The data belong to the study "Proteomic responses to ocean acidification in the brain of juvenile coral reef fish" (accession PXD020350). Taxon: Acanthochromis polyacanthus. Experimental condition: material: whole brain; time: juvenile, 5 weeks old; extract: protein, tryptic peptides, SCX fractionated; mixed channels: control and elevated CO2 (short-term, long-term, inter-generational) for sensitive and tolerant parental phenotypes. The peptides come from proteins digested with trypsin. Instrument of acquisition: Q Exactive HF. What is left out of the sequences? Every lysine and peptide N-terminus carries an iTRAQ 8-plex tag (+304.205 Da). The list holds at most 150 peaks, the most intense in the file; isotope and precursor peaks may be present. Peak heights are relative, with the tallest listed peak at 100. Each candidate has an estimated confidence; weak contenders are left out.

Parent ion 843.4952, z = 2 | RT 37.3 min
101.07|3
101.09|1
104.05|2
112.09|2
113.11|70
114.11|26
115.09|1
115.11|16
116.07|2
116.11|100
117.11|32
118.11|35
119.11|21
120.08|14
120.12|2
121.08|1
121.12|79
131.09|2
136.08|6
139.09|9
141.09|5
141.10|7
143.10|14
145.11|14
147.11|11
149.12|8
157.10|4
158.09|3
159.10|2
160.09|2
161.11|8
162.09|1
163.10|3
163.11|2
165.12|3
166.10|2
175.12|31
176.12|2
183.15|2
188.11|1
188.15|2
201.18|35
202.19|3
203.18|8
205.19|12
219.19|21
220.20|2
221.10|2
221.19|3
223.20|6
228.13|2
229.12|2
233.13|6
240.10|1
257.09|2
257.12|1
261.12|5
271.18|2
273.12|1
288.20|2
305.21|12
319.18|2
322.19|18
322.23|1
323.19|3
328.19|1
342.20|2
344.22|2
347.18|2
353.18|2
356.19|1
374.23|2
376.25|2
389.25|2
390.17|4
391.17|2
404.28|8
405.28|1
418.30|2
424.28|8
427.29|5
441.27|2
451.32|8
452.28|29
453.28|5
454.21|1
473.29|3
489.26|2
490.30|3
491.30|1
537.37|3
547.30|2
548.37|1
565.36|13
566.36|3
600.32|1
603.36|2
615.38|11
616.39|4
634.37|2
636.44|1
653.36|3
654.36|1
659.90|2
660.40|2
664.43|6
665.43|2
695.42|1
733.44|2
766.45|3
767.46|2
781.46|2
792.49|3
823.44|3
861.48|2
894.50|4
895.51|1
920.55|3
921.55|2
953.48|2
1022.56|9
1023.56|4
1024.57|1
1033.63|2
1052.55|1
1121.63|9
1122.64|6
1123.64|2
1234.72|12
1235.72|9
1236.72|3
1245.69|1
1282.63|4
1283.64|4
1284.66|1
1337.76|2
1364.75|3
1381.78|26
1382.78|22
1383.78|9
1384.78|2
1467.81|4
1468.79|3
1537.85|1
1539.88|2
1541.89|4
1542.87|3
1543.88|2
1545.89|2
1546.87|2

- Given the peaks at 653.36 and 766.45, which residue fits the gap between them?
  The residue matching the gap of 113.09 is leucine or isoleucine (L/I), residue mass 113.08.

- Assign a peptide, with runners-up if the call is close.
  1. FLVQQLYTTLR: high, 99%

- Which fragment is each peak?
  immonium Q at 101.07; immonium R-17 at 112.09; reporter ion at 113.11; reporter ion at 114.11; reporter ion at 115.11; reporter ion at 116.11; reporter ion at 117.11; reporter ion at 118.11; reporter ion at 119.11; reporter ion at 120.12; reporter ion at 121.12; immonium Y at 136.08; y1-17 at 158.09; y1 at 175.12; y1 iso1 at 176.12; y2-17 at 271.18; y2 at 288.20; cleaved tag at 305.21; int VQQ at 356.19; y3 at 389.25; a1 at 424.28; b1 at 452.28; b1 iso1 at 453.28; y4 at 490.30; y4 iso1 at 491.30; a2 at 537.37; b2 at 565.36; b2 iso1 at 566.36; a3 at 636.44; y5 at 653.36; y5 iso1 at 654.36; b3 at 664.43; b3 iso1 at 665.43; y6 at 766.45; y6 iso1 at 767.46; b4 at 792.49; y7 at 894.50; y7 iso1 at 895.51; b5 at 920.55; b5 iso1 at 921.55; y8 at 1022.56; y8 iso1 at 1023.56; y8 iso2 at 1024.57; b6 at 1033.63; y9 at 1121.63; y9 iso1 at 1122.64; y9 iso2 at 1123.64; y10 at 1234.72; y10 iso1 at 1235.72; y10 iso2 at 1236.72; b9-17 at 1381.78; b9-17 iso1 at 1382.78; b9-17 iso2 at 1383.78; b9-17 iso3 at 1384.78

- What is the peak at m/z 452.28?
  The annotation at m/z 452.28 is b1, which stands for the first residue (F), charge 1+.

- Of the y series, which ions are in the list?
  y1, y2, y3, y4, y5, y6, y7, y8, y9 and y10.

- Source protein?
  Calcium uniporter protein (A0A3Q1GWK2), residues 206 to 216; number of other genes with the same peptide: 1.

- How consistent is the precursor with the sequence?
  theoretical_mz=843.4982; error=-3.6 ppm.